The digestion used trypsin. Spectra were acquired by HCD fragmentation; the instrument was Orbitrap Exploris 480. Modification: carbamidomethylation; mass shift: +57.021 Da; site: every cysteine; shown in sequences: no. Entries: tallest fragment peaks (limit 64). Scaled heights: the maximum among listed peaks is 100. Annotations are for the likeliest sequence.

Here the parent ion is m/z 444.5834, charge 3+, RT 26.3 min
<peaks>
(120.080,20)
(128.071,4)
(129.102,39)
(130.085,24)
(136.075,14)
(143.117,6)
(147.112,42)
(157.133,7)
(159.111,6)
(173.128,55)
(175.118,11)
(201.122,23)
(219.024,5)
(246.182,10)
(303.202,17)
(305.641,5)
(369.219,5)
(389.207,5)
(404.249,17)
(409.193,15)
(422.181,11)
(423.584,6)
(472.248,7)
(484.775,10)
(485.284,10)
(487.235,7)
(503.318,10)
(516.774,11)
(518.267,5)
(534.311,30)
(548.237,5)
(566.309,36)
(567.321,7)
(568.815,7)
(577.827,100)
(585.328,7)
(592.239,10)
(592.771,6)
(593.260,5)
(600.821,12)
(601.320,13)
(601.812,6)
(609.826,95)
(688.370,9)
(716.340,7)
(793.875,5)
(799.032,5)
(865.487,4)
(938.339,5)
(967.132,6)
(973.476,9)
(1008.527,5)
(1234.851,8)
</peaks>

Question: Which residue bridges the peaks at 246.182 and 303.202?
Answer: The distance between the peaks is 57.020, which fits the residue mass of glycine (G), 57.021.

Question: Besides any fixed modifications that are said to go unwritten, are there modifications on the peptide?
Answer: Yes. To be listed: oxidation on M7.

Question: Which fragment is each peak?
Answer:
y1 +K: 147.112
y2 +V: 246.182
y3 +G: 303.202
y4 +T: 404.249
y5 +V: 503.318
y9++: 516.774
y10++ +V: 566.309
y11++ +S: 609.826
b2 +LS: 201.122
b5 +VRE: 585.328
y1-H2O: 129.102
y1-NH3: 130.085
y9-CH4SO++: 484.775
y10-CH4SO++: 534.311
y11-CH4SO++: 577.827
y11-H2O++: 600.821
y11-NH3++: 601.320
b5-H2O: 567.321
a2: 173.128
int. SVRE: 472.248

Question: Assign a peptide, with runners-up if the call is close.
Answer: LSVREPM(ox)VTGVK (99%)

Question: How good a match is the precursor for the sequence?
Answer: The mass error is +0.4 ppm, as the calculated m/z is 444.5832.

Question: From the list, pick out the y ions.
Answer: y1, y2, y3, y4, y5, y9, y10 and y11.

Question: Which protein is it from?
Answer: ATP synthase subunit alpha, mitochondrial (atp-1, Q9XXK1), residues 168 to 179.